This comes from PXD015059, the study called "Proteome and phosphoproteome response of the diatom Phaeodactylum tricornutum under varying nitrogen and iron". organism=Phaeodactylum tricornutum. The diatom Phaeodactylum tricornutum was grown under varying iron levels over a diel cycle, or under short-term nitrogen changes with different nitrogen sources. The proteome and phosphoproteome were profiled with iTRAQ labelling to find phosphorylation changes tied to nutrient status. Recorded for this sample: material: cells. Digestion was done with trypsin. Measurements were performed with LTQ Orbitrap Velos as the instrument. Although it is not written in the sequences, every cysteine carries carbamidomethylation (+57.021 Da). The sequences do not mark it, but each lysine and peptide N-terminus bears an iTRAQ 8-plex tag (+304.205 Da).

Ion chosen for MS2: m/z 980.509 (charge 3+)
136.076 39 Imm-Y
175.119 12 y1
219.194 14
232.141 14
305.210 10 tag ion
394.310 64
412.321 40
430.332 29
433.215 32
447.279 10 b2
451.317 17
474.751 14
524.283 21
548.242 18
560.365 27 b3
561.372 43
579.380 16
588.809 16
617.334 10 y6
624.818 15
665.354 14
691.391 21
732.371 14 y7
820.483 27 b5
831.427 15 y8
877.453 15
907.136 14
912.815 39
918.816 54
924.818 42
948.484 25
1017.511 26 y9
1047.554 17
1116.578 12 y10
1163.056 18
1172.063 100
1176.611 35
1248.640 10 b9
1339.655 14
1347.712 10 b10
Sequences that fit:
1. AALPYPDDTVLAEYVWVDAVGNTR (confidence 90%)
Chemical formula: C127[13C]7H203N32[15N]O41; Calculated mass: 2938.5019 Da; Matched intensity: 23%; Bond coverage: 11 of 23; From protein: Uncharacterized protein (PTTT1_LOCUS15413, A0A8J9TA02); Position in protein: 54-77; Organism: Phaeodactylum tricornutum; Specificity: one end was not made by the enzyme; Stretches of unproven order: A1-A2, P4-Y5, P6-T9, L11-Y14, A19-T23